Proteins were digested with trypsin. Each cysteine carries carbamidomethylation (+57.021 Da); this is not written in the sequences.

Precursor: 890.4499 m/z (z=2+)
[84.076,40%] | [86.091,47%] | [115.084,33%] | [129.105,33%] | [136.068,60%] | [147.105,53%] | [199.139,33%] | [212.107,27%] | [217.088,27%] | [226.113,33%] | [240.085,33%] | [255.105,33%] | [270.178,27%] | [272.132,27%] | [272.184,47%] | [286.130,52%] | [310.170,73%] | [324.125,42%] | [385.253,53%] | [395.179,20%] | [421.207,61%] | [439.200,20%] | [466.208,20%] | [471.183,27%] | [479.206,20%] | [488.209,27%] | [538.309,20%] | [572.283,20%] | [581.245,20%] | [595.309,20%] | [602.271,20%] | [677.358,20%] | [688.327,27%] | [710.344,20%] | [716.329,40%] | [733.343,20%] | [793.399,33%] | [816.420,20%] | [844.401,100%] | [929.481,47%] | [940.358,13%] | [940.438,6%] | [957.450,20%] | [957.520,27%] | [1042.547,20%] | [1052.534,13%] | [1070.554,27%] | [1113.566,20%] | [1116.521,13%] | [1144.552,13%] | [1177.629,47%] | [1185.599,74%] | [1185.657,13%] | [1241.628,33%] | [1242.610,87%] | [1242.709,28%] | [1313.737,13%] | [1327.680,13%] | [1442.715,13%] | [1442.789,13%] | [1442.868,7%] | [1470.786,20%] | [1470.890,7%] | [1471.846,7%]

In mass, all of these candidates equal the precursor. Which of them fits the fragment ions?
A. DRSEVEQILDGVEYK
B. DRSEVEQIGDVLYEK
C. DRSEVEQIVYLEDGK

A, which is DRSEVEQILDGVEYK.

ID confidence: 0.99
Fragment matches: y2 (310.170); y4 (538.309); y5 (595.309); y6 (710.344); b2 (272.132); b4 (488.209); b6 (716.329); b7 (844.401); b8 (957.450); b9 (1070.554); b10 (1185.599); b11 (1242.610); y1-H2O (129.105); y3-H2O (421.207); b2-NH3 (255.105); b4-NH3 (471.183); b8-NH3 (940.438); b9-H2O (1052.534); a6 (688.327); a8 (929.481); a9 (1042.547)